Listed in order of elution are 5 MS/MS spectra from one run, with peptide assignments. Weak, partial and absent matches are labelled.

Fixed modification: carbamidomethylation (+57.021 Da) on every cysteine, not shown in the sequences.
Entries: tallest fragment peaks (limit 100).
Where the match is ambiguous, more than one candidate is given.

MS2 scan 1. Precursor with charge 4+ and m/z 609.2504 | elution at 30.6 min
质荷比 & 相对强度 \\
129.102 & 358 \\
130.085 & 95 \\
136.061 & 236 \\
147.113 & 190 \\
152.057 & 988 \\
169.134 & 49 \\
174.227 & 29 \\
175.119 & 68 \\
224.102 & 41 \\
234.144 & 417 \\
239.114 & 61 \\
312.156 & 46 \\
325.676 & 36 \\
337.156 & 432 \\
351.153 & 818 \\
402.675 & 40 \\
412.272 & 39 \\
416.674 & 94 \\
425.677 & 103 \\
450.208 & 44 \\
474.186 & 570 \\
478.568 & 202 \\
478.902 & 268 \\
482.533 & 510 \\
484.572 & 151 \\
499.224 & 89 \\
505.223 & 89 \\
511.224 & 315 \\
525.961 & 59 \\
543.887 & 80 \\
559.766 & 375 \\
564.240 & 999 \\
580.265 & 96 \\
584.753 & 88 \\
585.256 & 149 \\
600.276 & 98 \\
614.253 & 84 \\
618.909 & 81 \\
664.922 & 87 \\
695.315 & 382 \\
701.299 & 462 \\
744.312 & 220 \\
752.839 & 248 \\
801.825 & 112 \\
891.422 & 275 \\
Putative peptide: REYDHMN[Deamidated]GS[Phospho]RESPVDCSVSK
Reliability: fairly confident
Runners-up: n/a
Species: Homo sapiens
Neutral mass: 2432.972 Da
Explained peaks:
129.102: y(1)-H2O
130.085: y(1)-NH3
147.113: y(1)
234.144: y(2)
312.156: internal-PVD
351.153: b(5)^2+
416.674: b(6)^2+
474.186: b(7)^2+
564.240: b(4)
584.753: prec-H3PO4^4+
618.909: b(15)^3+
701.299: b(5)
744.312: y(13)^2+
752.839: y(14)-H3PO4^2+
801.825: y(14)^2+
891.422: y(8)

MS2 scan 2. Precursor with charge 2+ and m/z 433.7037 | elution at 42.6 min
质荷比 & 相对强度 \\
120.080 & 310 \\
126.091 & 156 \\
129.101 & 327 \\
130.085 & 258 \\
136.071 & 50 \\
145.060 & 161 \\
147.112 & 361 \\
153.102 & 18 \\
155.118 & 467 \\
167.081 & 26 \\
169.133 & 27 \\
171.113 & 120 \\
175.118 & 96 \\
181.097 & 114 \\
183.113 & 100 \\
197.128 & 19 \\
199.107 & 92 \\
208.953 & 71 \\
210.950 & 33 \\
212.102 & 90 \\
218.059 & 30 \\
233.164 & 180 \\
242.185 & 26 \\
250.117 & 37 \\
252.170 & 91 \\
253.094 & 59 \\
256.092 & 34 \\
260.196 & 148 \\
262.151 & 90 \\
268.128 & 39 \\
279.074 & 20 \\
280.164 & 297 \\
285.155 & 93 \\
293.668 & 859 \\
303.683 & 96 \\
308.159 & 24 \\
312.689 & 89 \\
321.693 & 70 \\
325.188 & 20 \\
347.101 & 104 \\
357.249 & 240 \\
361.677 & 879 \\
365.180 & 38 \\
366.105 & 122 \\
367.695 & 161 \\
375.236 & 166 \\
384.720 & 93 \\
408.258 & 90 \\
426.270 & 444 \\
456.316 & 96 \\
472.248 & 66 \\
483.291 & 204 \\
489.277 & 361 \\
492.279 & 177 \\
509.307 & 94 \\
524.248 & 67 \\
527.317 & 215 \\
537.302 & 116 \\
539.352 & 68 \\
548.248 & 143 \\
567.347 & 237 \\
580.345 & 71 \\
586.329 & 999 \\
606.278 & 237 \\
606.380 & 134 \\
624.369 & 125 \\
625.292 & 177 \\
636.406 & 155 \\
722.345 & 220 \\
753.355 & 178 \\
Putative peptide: SGPS[Phospho]TPLK
Reliability: tentative
Runners-up: SGPST[Phospho]PLK (tentative)
Species: Homo sapiens
Neutral mass: 865.393 Da
Explained peaks (first sequence):
129.101: y(1)-H2O
130.085: y(1)-NH3
145.060: b(2)
147.112: y(1)
242.185: y(2)-H2O
260.196: y(2)
312.689: y(6)-H3PO4^2+
357.249: y(3)
361.677: y(6)^2+
366.105: internal-PS[Phospho]T
527.317: y(5)-H3PO4
624.369: y(6)-H3PO4
625.292: y(5)
722.345: y(6)

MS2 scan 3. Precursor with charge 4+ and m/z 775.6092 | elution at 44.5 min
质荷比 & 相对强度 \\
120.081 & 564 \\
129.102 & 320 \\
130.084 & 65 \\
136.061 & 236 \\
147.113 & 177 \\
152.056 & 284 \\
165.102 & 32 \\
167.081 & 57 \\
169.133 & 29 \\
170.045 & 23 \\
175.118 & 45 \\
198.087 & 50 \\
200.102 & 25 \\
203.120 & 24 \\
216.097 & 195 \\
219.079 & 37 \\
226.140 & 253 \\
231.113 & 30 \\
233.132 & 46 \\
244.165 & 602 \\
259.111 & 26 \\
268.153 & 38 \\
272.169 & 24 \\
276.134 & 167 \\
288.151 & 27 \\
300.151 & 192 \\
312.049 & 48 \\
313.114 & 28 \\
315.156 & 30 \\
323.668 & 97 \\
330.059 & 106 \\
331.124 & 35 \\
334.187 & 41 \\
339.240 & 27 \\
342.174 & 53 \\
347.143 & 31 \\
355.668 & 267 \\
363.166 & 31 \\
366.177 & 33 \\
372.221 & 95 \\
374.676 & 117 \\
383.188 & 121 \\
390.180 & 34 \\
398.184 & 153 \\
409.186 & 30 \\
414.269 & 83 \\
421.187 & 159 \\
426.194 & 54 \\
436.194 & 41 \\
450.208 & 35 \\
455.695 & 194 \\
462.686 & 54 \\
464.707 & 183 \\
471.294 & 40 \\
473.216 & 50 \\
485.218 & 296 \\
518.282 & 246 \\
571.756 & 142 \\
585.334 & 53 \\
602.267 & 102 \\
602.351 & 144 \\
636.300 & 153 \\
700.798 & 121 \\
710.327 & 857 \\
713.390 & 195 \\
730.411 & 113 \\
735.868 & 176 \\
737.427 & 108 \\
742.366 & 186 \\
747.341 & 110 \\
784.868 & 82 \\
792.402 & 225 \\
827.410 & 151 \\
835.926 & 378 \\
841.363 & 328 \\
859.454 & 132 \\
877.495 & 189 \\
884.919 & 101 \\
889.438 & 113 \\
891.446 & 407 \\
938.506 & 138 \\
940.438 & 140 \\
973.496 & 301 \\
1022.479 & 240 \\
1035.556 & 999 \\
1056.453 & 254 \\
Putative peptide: M[Oxidation]IHSPQMSQFQSLTHQS[Phospho]PPQQNVQPK
Reliability: leaning
Runners-up: M[Oxidation]IHSPQMSQFQSLT[Phospho]HQSPPQQNVQPK (doubtful)
Species: Homo sapiens
Neutral mass: 3098.408 Da
Explained peaks (first sequence):
120.081: imm(F)
129.102: y(1)-H2O
147.113: y(1)
198.087: internal-SQ-H2O
216.097: internal-SQ
219.079: internal-MS
233.132: a(2)
244.165: y(2)
276.134: internal-QF
334.187: b(3)-CH4SO
342.174: internal-QNV
355.668: b(6)^2+
363.166: internal-SQF
372.221: y(3)
398.184: b(3)
421.187: b(7)^2+
450.208: internal-HSPQ
455.695: b(8)-H2O^2+
464.707: b(8)^2+
471.294: y(4)
485.218: b(4)
518.282: y(9)^2+
585.334: y(5)
602.267: b(10)^2+
710.327: b(6)
713.390: y(6)
735.868: y(13)-H3PO4^2+
784.868: y(13)^2+
835.926: y(15)-H3PO4^2+
841.363: b(7)
884.919: y(15)^2+
938.506: y(8)
940.438: b(16)-H2O^2+
973.496: y(17)-H3PO4^2+
1022.479: y(17)^2+
1035.556: y(9)
1056.453: b(9)

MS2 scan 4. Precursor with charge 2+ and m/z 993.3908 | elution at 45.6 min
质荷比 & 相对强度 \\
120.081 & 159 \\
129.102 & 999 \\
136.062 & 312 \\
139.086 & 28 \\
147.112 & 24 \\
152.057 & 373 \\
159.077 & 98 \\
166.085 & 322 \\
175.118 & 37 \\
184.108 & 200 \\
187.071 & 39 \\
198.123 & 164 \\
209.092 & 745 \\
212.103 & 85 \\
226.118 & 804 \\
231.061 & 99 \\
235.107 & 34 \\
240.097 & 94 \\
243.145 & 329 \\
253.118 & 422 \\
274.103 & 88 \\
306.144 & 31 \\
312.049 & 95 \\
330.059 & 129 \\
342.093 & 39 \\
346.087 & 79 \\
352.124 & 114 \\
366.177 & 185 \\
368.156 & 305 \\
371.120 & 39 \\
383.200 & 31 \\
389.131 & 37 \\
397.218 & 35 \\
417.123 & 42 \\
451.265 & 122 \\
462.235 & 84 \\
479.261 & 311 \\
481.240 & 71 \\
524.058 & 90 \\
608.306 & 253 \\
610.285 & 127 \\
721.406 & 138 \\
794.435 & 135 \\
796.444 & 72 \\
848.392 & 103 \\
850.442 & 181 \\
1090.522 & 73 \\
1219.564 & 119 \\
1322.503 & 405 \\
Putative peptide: NKPGPNIES[Phospho]GNEDDDASF
Reliability: confident
Runners-up: n/a
Species: Homo sapiens
Neutral mass: 1984.767 Da
Explained peaks:
120.081: imm(F)
166.085: y(1)
226.118: b(2)-NH3
235.107: y(2)-H2O
243.145: b(2)
253.118: y(2)
274.103: internal-DAS
306.144: y(3)-H2O
346.087: internal-DDD
366.177: internal-PGPN
389.131: internal-DDAS
397.218: b(4)
417.123: internal-DDDA
479.261: internal-PGPNI
608.306: b(6)
610.285: b(12)-H3PO4^2+
721.406: b(7)
850.442: b(8)
1090.522: b(11)-H3PO4
1219.564: b(12)-H3PO4

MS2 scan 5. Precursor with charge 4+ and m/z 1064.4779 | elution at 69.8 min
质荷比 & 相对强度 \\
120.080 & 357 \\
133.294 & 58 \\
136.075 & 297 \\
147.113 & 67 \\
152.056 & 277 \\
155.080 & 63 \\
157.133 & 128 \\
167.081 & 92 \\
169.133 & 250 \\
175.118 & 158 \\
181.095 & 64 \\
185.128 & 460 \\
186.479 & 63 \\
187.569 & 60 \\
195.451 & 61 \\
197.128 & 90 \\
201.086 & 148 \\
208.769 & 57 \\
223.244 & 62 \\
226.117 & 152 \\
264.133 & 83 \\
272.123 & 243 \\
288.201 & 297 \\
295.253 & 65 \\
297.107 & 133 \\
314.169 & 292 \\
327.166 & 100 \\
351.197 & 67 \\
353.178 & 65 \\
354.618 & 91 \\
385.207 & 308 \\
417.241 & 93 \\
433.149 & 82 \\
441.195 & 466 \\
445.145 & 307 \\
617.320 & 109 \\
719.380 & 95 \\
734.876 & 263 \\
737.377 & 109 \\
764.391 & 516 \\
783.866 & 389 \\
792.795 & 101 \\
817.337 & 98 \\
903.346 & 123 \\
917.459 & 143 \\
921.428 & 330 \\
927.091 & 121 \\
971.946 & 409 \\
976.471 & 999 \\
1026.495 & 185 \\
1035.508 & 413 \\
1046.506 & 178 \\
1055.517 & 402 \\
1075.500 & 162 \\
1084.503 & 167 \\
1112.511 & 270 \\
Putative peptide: LAEAPS[Phospho]PAPTPS[Phospho]PTPVEDLGPQTSTSPGRLS[Phospho]PDFAEELR
Reliability: doubtful
Runners-up: LAEAPSPAPT[Phospho]PS[Phospho]PTPVEDLGPQTSTSPGRLS[Phospho]PDFAEELR (doubtful); LAEAPSPAPTPS[Phospho]PT[Phospho]PVEDLGPQTSTSPGRLS[Phospho]PDFAEELR (doubtful); LAEAPS[Phospho]PAPTPSPT[Phospho]PVEDLGPQTSTSPGRLS[Phospho]PDFAEELR (doubtful)
Neutral mass: 4253.882 Da
Explained peaks (first sequence):
120.080: imm(F)
155.080: internal-GP
157.133: a(2)
169.133: internal-PV-CO
175.118: y(1)
185.128: b(2)
197.128: internal-PV
201.086: internal-AE
226.117: internal-PQ
272.123: internal-AEA
288.201: y(2)
314.169: b(3)
327.166: internal-PQT
385.207: b(4)
417.241: y(3)
433.149: internal-APS[Phospho]P
441.195: internal-PVED
617.320: y(5)
734.876: y(13)-H3PO4^2+
764.391: y(6)
783.866: y(13)^2+
817.337: b(8)
917.459: b(10)-H3PO4
921.428: y(16)^2+
971.946: y(17)^2+
976.471: y(8)
1035.508: y(19)-H3PO4^2+
1075.500: y(19)-H2O^2+
1084.503: y(19)^2+
1112.511: b(11)

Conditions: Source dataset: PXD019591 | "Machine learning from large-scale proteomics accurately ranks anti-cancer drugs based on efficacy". Sample species: Homo sapiens. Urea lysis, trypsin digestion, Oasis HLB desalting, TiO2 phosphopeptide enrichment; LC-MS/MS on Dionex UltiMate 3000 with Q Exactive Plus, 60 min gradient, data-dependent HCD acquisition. Recorded for this sample: material: cancer cell line. Digest: trypsin. Measurements were performed with Q Exactive Plus as the instrument.